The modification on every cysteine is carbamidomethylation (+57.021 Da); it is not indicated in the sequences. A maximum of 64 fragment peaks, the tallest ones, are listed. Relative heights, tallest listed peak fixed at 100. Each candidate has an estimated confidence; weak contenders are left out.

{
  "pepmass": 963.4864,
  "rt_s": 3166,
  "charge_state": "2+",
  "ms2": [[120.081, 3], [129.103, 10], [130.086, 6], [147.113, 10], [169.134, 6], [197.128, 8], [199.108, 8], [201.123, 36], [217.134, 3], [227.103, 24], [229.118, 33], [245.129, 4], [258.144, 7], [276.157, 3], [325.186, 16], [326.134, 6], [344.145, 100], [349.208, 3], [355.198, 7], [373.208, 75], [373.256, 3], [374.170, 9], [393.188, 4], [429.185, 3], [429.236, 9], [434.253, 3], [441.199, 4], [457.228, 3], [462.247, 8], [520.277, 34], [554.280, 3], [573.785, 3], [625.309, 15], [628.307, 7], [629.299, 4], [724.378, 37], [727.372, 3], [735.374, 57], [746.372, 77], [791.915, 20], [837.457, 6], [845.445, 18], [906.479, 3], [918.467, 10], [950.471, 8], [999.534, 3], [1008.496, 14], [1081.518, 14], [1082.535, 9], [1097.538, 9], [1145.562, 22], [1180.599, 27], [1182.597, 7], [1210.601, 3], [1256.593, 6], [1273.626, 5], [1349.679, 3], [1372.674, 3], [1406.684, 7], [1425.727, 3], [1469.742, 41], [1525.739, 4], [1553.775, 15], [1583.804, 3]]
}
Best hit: DLDIPVQHYVPEFPEK
Estimated confidence: 99%
Could also be: n/a
Formula: C90H132N20O27 | Monoisotopic mass: 1924.9571 Da | Matched intensity: 89% | Backbone bonds with an ion: 13 of 15 | Precursor neutral mass: 1924.958 Da
Matched peaks: 120.081 -> imm(F); 129.103 -> y1-H2O; 130.086 -> y1-NH3; 147.113 -> y1; 169.134 -> PV-CO internal; 197.128 -> PV internal; 199.108 -> PE-CO internal; 201.123 -> a2; 217.134 -> FP-CO internal; 227.103 -> PE internal; 229.118 -> b2; 245.129 -> FP internal; 258.144 -> y2-H2O; 276.157 -> y2; 325.186 -> PVQ internal; 326.134 -> b3-H2O; 344.145 -> b3; 355.198 -> y3-H2O; 373.208 -> y3; 374.170 -> PEF internal; 429.185 -> QHY internal; 429.236 -> a4; 457.228 -> b4; 462.247 -> PVQH internal; 520.277 -> y4; 554.280 -> b5; 625.309 -> PVQHY internal; 628.307 -> y10-H2O^2+; 724.378 -> PVQHYV internal; 735.374 -> y12^2+; 746.372 -> y6; 791.915 -> y13^2+; 845.445 -> y7; 918.467 -> b8; 1008.496 -> y8; 1145.562 -> y9; 1180.599 -> b10; 1256.593 -> y10-NH3; 1273.626 -> y10; 1406.684 -> b12; 1469.742 -> y12; 1553.775 -> b13

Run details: Source species: Homo sapiens. Fragmentation mode: HCD.